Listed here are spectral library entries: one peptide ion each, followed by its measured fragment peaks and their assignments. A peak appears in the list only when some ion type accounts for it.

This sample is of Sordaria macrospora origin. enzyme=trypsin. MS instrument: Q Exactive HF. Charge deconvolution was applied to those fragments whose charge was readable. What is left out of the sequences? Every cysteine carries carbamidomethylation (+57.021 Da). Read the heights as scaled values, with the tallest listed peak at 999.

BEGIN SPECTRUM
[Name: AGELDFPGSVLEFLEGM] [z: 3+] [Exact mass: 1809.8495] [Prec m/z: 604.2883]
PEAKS
productMz:129.066; RelativeIntensity:101; id:b2
productMz:150.059; RelativeIntensity:999; id:y1
productMz:189.070; RelativeIntensity:64; id:y2-H2O
productMz:207.080; RelativeIntensity:685; id:y2
productMz:224.103; RelativeIntensity:141; id:internal PGS-H2O
productMz:242.115; RelativeIntensity:75; id:internal PGS
productMz:258.109; RelativeIntensity:309; id:b3
productMz:300.156; RelativeIntensity:180; id:internal GEL
productMz:318.110; RelativeIntensity:124; id:y3-H2O
productMz:336.123; RelativeIntensity:66; id:y3
productMz:341.183; RelativeIntensity:74; id:internal PGSV
productMz:360.155; RelativeIntensity:54; id:internal DFP
productMz:371.189; RelativeIntensity:56; id:b4
productMz:372.192; RelativeIntensity:108; id:internal LEF-H2O
productMz:390.203; RelativeIntensity:290; id:internal LEF
productMz:454.268; RelativeIntensity:90; id:internal PGSVL
productMz:468.207; RelativeIntensity:93; id:b5-H2O
productMz:486.217; RelativeIntensity:187; id:b5
productMz:583.309; RelativeIntensity:255; id:internal PGSVLE
productMz:615.282; RelativeIntensity:53; id:b6-H2O
productMz:633.282; RelativeIntensity:260; id:b6
productMz:856.383; RelativeIntensity:84; id:b9-H2O
productMz:874.392; RelativeIntensity:131; id:b9
productMz:955.447; RelativeIntensity:135; id:b10-H2O
productMz:973.457; RelativeIntensity:189; id:b10
productMz:1215.584; RelativeIntensity:195; id:b12
END SPECTRUM
Probability: 99%

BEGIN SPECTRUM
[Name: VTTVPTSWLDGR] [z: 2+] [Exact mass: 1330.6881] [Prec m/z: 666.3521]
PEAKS
productMz:159.092; RelativeIntensity:31; id:immonium W
productMz:169.134; RelativeIntensity:28; id:internal VP-CO
productMz:173.129; RelativeIntensity:94; id:a2
productMz:175.119; RelativeIntensity:72; id:y1
productMz:183.113; RelativeIntensity:55; id:b2-H2O
productMz:197.129; RelativeIntensity:21; id:internal VP
productMz:201.124; RelativeIntensity:61; id:b2
productMz:232.141; RelativeIntensity:93; id:y2
productMz:284.161; RelativeIntensity:306; id:b3-H2O
productMz:302.172; RelativeIntensity:45; id:b3
productMz:383.230; RelativeIntensity:76; id:b4-H2O
productMz:460.253; RelativeIntensity:21; id:y4
productMz:646.334; RelativeIntensity:23; id:y5
productMz:733.364; RelativeIntensity:54; id:y6
productMz:834.412; RelativeIntensity:46; id:y7
productMz:913.448; RelativeIntensity:43; id:y8-H2O
productMz:931.465; RelativeIntensity:999; id:y8
productMz:1030.535; RelativeIntensity:46; id:y9
productMz:1131.582; RelativeIntensity:85; id:y10
END SPECTRUM
Probability: 99%

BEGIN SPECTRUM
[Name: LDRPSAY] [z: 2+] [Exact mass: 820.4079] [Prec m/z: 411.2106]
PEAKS
productMz:70.066; RelativeIntensity:160; id:immonium P
productMz:86.097; RelativeIntensity:999; id:immonium L/I
productMz:112.087; RelativeIntensity:22; id:immonium R-NH3
productMz:136.076; RelativeIntensity:503; id:immonium Y
productMz:182.082; RelativeIntensity:520; id:y1
productMz:201.124; RelativeIntensity:45; id:a2
productMz:253.119; RelativeIntensity:56; id:y2
productMz:385.219; RelativeIntensity:92; id:b3
productMz:541.313; RelativeIntensity:32; id:a5
productMz:551.293; RelativeIntensity:45; id:b5-H2O
productMz:569.304; RelativeIntensity:129; id:b5
productMz:593.306; RelativeIntensity:90; id:y5
productMz:612.349; RelativeIntensity:436; id:a6
productMz:640.344; RelativeIntensity:233; id:b6
productMz:708.333; RelativeIntensity:173; id:y6
END SPECTRUM
Probability: 98%

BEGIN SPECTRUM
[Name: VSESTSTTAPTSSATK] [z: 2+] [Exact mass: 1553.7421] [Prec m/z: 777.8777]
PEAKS
productMz:147.113; RelativeIntensity:33; id:y1
productMz:159.113; RelativeIntensity:90; id:a2
productMz:169.097; RelativeIntensity:148; id:b2-H2O
productMz:171.077; RelativeIntensity:59; id:internal ST-H2O
productMz:187.108; RelativeIntensity:139; id:b2
productMz:189.087; RelativeIntensity:72; id:internal ST
productMz:199.072; RelativeIntensity:114; id:internal SE-H2O
productMz:217.082; RelativeIntensity:148; id:internal SE
productMz:248.161; RelativeIntensity:48; id:y2
productMz:252.135; RelativeIntensity:28; id:internal TAP-H2O
productMz:270.145; RelativeIntensity:59; id:internal TAP
productMz:286.104; RelativeIntensity:91; id:internal SES-H2O
productMz:298.140; RelativeIntensity:229; id:b3-H2O
productMz:304.114; RelativeIntensity:102; id:internal SES
productMz:316.151; RelativeIntensity:57; id:b3
productMz:319.198; RelativeIntensity:48; id:y3
productMz:357.176; RelativeIntensity:39; id:internal APTS
productMz:385.172; RelativeIntensity:66; id:b4-H2O
productMz:403.183; RelativeIntensity:57; id:b4
productMz:405.165; RelativeIntensity:28; id:internal SEST
productMz:406.230; RelativeIntensity:82; id:y4
productMz:444.208; RelativeIntensity:36; id:internal PTSSA
productMz:486.221; RelativeIntensity:62; id:b5-H2O
productMz:493.264; RelativeIntensity:95; id:y5
productMz:545.259; RelativeIntensity:39; id:internal PTSSAT
productMz:573.255; RelativeIntensity:25; id:b6-H2O
productMz:594.312; RelativeIntensity:31; id:y6
productMz:673.355; RelativeIntensity:60; id:y7-H2O
productMz:691.363; RelativeIntensity:999; id:y7
productMz:744.391; RelativeIntensity:29; id:y8-H2O
productMz:762.402; RelativeIntensity:428; id:y8
productMz:863.449; RelativeIntensity:442; id:y9
productMz:946.492; RelativeIntensity:40; id:y10-H2O
productMz:964.496; RelativeIntensity:384; id:y10
productMz:1033.522; RelativeIntensity:52; id:y11-H2O
productMz:1051.528; RelativeIntensity:523; id:y11
productMz:1152.577; RelativeIntensity:261; id:y12
productMz:1221.598; RelativeIntensity:25; id:y13-H2O
productMz:1239.608; RelativeIntensity:238; id:y13
productMz:1368.649; RelativeIntensity:55; id:y14
productMz:1455.675; RelativeIntensity:34; id:y15
END SPECTRUM
Probability: 99%